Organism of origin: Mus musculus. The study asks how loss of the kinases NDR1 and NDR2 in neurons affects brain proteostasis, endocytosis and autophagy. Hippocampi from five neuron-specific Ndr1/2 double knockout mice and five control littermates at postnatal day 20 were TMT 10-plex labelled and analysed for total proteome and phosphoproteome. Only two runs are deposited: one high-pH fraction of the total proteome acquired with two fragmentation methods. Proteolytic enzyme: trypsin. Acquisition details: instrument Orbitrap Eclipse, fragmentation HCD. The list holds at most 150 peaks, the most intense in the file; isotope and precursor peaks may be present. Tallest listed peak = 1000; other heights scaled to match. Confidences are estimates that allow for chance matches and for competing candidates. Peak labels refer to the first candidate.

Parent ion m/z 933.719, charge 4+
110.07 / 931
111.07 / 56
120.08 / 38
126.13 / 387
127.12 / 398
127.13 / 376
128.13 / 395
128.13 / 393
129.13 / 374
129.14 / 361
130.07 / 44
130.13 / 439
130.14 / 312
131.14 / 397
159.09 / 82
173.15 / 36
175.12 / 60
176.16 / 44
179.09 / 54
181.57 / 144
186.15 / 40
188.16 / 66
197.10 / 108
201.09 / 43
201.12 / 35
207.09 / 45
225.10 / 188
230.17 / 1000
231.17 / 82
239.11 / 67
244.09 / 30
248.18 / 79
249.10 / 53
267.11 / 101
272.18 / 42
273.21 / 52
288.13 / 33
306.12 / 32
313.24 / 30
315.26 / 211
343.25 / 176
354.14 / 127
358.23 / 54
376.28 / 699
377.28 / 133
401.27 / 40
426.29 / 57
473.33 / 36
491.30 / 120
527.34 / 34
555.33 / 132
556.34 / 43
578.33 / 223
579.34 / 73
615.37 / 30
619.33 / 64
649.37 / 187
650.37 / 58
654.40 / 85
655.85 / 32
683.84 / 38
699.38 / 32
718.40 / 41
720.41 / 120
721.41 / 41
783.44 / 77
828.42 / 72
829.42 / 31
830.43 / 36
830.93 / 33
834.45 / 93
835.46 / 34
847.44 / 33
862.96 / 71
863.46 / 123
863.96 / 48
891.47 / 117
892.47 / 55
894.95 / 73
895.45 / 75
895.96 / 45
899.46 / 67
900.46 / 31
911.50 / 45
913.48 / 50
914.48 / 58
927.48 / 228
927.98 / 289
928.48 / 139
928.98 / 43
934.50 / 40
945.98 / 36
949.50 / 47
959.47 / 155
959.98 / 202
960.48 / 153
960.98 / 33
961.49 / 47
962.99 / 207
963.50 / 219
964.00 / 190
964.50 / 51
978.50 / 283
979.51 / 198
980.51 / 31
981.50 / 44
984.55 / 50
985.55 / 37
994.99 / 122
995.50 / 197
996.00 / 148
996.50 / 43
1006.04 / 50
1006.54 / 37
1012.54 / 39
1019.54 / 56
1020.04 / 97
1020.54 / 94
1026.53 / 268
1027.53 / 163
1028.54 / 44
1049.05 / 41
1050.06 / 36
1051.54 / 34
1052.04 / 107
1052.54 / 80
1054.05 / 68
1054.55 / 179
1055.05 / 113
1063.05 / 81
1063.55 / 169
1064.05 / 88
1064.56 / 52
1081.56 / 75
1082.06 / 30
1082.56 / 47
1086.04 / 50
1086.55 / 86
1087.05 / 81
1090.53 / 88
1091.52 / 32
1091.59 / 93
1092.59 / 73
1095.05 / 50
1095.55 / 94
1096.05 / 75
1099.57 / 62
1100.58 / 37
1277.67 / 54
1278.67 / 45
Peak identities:
- 376.28: y1 +K[+229.1629]
- 491.30: y2 +D
- 578.33: y3 +S
- 649.37: y4 +A
- 720.41: y5 +A
- 834.45: y6 +N
- 891.47: y7 +G
- 978.50: y8 +S
- 1091.59: y9 +I
- 1277.67: y10 +W
- 343.25: b1 +[+229.1629]-L
- 619.33: b3 +M[+15.9949]E
- 718.40: b4 +V
- 847.44: b5 +E
- 1090.53: b7 +QD
- 830.43: b12++
- 894.95: b13++ +E
- 959.47: b14++ +E
- 994.99: b15++ +A
- 1051.54: b16++ +I
- 1095.05: b17++ +S
- 899.46: y15-NH3++
- 426.29: b2-CH4SO
- 555.33: b3-CH4SO
- 654.40: b4-CH4SO
- 783.44: b5-CH4SO
- 911.50: b6-CH4SO
- 1026.53: b7-CH4SO
- 1086.04: b17-H2O++
- 1086.55: b17-NH3++
- 315.26: a1
- 197.10: SH-CO internal
- 201.09: AE internal
- 201.12: IS internal
- 207.09: SH-H2O internal
- 225.10: SH internal
- 239.11: HE-CO internal
- 244.09: QD internal
- 249.10: HE-H2O internal
- 267.11: HE internal
- 354.14: SHE internal
- 110.07: immonium H
- 159.09: immonium W
- 230.17: tag ion
- 126.13: reporter
- 127.12: reporter
- 127.13: reporter
- 128.13: reporter
- 128.13: reporter
- 129.13: reporter
- 129.14: reporter
- 130.13: reporter
- 130.14: reporter
- 131.14: reporter
- 111.07: immonium H 13C
- 231.17: tag ion 13C
- 377.28: y1 13C
- 556.34: b3-CH4SO 13C
- 579.34: y3 13C
- 650.37: y4 13C
- 721.41: y5 13C
- 830.93: b12++ 13C
- 835.46: y6 13C
- 892.47: y7 13C
- 895.45: b13++ 13C
- 895.96: b13++ 13C2
- 959.98: b14++ 13C
- 960.48: b14++ 13C2
- 960.98: b14++ 13C3
- 979.51: y8 13C
- 980.51: y8 13C2
- 995.50: b15++ 13C
- 996.00: b15++ 13C2
- 996.50: b15++ 13C3
- 1027.53: b7-CH4SO 13C
- 1028.54: b7-CH4SO 13C2
- 1087.05: b17-NH3++ 13C
- 1092.59: y9 13C
- 1095.55: b17++ 13C
- 1096.05: b17++ 13C2
- 1278.67: y10 13C
Top hit: [+229.1629]-LM[+15.9949]EVEQDQRITAEEAISHEWISGNAASDK[+229.1629], 0.99
Modified residues: a TMT 6/10/11-plex tag on the N-terminus, oxidation on M2 and a TMT 6/10/11-plex tag on K29; Molecular formula: C153[13C]8H257N41[15N]2O56S; Monoisotopic mass: 3730.8514 Da; Share of listed intensity explained: 72%; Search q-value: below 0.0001; Source protein: CaM kinase-like vesicle-associated protein (Camkv, Q3UHL1); Protein's organism: Mus musculus; Precursor neutral mass: 3730.847 Da; Order not shown by the fragments: M2-E3, Q6-D7, Q8-A12, H18-E19